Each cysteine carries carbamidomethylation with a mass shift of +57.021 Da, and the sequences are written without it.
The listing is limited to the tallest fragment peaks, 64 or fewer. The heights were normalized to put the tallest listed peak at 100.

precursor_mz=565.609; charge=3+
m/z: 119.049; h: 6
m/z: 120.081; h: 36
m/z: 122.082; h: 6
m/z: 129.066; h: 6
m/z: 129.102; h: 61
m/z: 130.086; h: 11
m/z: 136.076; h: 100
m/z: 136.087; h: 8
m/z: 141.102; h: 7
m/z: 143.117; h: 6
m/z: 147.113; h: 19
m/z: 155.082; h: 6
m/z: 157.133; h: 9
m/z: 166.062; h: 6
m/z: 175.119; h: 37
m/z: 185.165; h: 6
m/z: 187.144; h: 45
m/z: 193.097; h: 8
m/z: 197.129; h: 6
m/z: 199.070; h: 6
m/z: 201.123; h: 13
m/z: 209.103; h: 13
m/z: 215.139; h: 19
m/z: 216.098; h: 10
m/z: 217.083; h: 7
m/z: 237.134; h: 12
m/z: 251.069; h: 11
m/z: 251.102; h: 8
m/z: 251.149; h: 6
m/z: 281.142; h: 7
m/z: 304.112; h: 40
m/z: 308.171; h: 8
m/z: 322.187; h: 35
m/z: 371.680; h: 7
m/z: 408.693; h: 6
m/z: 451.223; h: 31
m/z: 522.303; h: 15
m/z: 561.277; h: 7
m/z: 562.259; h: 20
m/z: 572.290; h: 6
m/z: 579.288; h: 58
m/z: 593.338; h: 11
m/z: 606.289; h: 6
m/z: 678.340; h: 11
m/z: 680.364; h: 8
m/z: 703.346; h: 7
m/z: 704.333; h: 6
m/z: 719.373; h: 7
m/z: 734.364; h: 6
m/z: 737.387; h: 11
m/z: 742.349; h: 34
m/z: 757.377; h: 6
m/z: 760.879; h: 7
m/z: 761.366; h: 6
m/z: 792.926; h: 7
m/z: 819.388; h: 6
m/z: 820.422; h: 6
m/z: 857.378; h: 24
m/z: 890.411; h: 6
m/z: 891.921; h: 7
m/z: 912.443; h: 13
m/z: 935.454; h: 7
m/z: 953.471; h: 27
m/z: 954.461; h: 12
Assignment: TIVHAASGTDYQEFR
Match confidence: 99%
Modified residues: none
Calculated mass: 1693.8060 Da
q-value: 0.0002
Precursor neutral mass: 1693.805 Da
Identified fragments:
m/z: 119.049; h: 6; assignment: none
m/z: 120.081; h: 36; assignment: immonium F
m/z: 122.082; h: 6; assignment: none
m/z: 129.066; h: 6; assignment: none
m/z: 129.102; h: 61; assignment: none
m/z: 130.086; h: 11; assignment: none
m/z: 136.076; h: 100; assignment: immonium Y
m/z: 136.087; h: 8; assignment: none
m/z: 141.102; h: 7; assignment: none
m/z: 143.117; h: 6; assignment: none
m/z: 147.113; h: 19; assignment: none
m/z: 155.082; h: 6; assignment: none
m/z: 157.133; h: 9; assignment: none
m/z: 166.062; h: 6; assignment: none
m/z: 175.119; h: 37; assignment: y1
m/z: 185.165; h: 6; assignment: none
m/z: 187.144; h: 45; assignment: a2
m/z: 193.097; h: 8; assignment: none
m/z: 197.129; h: 6; assignment: b2-H2O
m/z: 199.070; h: 6; assignment: int. TD-H2O
m/z: 201.123; h: 13; assignment: none
m/z: 209.103; h: 13; assignment: int. HA
m/z: 215.139; h: 19; assignment: b2
m/z: 216.098; h: 10; assignment: int. ASG
m/z: 217.083; h: 7; assignment: int. TD
m/z: 237.134; h: 12; assignment: int. VH
m/z: 251.069; h: 11; assignment: none
m/z: 251.102; h: 8; assignment: none
m/z: 251.149; h: 6; assignment: none
m/z: 281.142; h: 7; assignment: y4-H2O++
m/z: 304.112; h: 40; assignment: none
m/z: 308.171; h: 8; assignment: int. VHA
m/z: 322.187; h: 35; assignment: y2
m/z: 371.680; h: 7; assignment: y5++
m/z: 408.693; h: 6; assignment: none
m/z: 451.223; h: 31; assignment: y3
m/z: 522.303; h: 15; assignment: b5
m/z: 561.277; h: 7; assignment: y4-H2O
m/z: 562.259; h: 20; assignment: y4-NH3
m/z: 572.290; h: 6; assignment: none
m/z: 579.288; h: 58; assignment: y4
m/z: 593.338; h: 11; assignment: b6
m/z: 606.289; h: 6; assignment: none
m/z: 678.340; h: 11; assignment: none
m/z: 680.364; h: 8; assignment: b7
m/z: 703.346; h: 7; assignment: none
m/z: 704.333; h: 6; assignment: none
m/z: 719.373; h: 7; assignment: b8-H2O
m/z: 734.364; h: 6; assignment: none
m/z: 737.387; h: 11; assignment: b8
m/z: 742.349; h: 34; assignment: y5
m/z: 757.377; h: 6; assignment: none
m/z: 760.879; h: 7; assignment: none
m/z: 761.366; h: 6; assignment: none
m/z: 792.926; h: 7; assignment: none
m/z: 819.388; h: 6; assignment: none
m/z: 820.422; h: 6; assignment: b9-H2O
m/z: 857.378; h: 24; assignment: y6
m/z: 890.411; h: 6; assignment: none
m/z: 891.921; h: 7; assignment: none
m/z: 912.443; h: 13; assignment: none
m/z: 935.454; h: 7; assignment: b10-H2O
m/z: 953.471; h: 27; assignment: b10
m/z: 954.461; h: 12; assignment: none

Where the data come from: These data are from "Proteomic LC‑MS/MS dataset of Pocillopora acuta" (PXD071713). Biological source: Pocillopora acuta. Conditions of this sample: material: whole larvae (pool of 10); time: stage 4 settler. Protein digestion was performed with trypsin. MS2 spectra: HCD, acquired on Q Exactive HF.